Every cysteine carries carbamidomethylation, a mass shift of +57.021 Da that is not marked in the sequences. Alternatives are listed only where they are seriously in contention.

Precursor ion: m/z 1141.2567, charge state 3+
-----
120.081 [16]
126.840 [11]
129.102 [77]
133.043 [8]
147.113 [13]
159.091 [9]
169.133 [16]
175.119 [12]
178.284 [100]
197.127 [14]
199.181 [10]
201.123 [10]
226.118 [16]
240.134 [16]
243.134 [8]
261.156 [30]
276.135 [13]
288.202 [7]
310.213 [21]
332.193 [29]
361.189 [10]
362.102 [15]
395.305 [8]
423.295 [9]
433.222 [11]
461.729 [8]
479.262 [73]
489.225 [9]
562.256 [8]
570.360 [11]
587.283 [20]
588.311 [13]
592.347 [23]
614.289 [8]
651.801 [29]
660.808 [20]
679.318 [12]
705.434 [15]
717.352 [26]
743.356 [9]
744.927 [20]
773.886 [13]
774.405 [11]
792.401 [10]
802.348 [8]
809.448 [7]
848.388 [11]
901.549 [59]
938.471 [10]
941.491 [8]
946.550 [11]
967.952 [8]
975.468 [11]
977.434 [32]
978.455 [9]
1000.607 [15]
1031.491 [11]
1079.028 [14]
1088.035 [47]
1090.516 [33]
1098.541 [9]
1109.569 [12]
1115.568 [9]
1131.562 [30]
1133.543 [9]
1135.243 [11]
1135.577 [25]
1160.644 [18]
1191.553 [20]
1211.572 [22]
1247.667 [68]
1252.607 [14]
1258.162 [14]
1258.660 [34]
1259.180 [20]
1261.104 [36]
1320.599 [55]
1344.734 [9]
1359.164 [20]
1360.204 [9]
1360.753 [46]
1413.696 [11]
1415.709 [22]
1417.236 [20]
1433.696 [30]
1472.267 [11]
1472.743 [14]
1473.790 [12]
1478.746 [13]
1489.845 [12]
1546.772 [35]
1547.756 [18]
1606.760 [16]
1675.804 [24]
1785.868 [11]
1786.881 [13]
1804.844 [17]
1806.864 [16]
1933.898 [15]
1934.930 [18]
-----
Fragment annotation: 147.113 [y(1)+] | 261.156 [y(2)+] | 332.193 [y(3)+] | 479.262 [y(4)+] | 240.134 [y(4)++] | 592.347 [y(5)+] | 705.434 [y(6)+] | 901.549 [y(8)+] | 1000.607 [y(9)+] | 1160.644 [y(10)+] | 1247.667 [y(11)+] | 1360.753 [y(12)+] | 744.927 [y(13)++] | 809.448 [y(14)++] | 433.222 [b(3)+] | 562.256 [b(4)+] | 848.388 [b(7)+] | 977.434 [b(8)+] | 489.225 [b(8)++] | 1090.516 [b(9)+] | 1191.553 [b(10)+] | 1320.599 [b(11)+] | 660.808 [b(11)++] | 1433.696 [b(12)+] | 717.352 [b(12)++] | 1546.772 [b(13)+] | 773.886 [b(13)++] | 1675.804 [b(14)+] | 1804.844 [b(15)+] | 1933.898 [b(16)+] | 1031.491 [b(17)++] | 1088.035 [b(18)++] | 1131.562 [b(19)++] | 1211.572 [b(20)++] | 1261.104 [b(21)++] | 1359.164 [b(23)++] | 1415.709 [b(24)++] | 1472.267 [b(25)++] | 129.102 [y(1)-H2O+] | 587.283 [b(10)-H2O++] | 651.801 [b(11)-H2O++] | 1786.881 [b(15)-H2O+] | 1079.028 [b(18)-H2O++] | 1252.607 [b(21)-NH3++] | 1135.243 [parent-H2O+++] | 1135.577 [parent-NH3+++] | 169.133 [int(VP-CO)] | 197.127 [int(VP)] | 201.123 [int(LS)] | 243.134 [int(EL)] | 310.213 [int(PVL)] | 423.295 [int(PVLI)] | 570.360 [int(PVLIF)] | 120.081 [immonium F] | 133.043 [immonium C(cam)]
Assignment: RFEETGQELTELLEEEKLSCVPVLIFANK (prob. 0.99)
Modifications: only the fixed ones
Chemical formula: C152H245N37O50S
Monoisotopic mass: 3420.7487 Da
Precursor mass error: -0.1 ppm
Matched intensity: 67%
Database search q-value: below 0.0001
Precursor neutral mass: 3420.748 Da

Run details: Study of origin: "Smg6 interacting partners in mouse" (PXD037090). The sample derives from Mus musculus. Conditions of this sample: material: chromatoid body from testis; genotype: Smg6 germ-cell conditional knockout (Ngn3-Cre); extract: DDX4 immunoprecipitation (chromatoid body isolation). Protease used: trypsin. Spectra were acquired by HCD fragmentation; the instrument was LTQ Orbitrap Elite.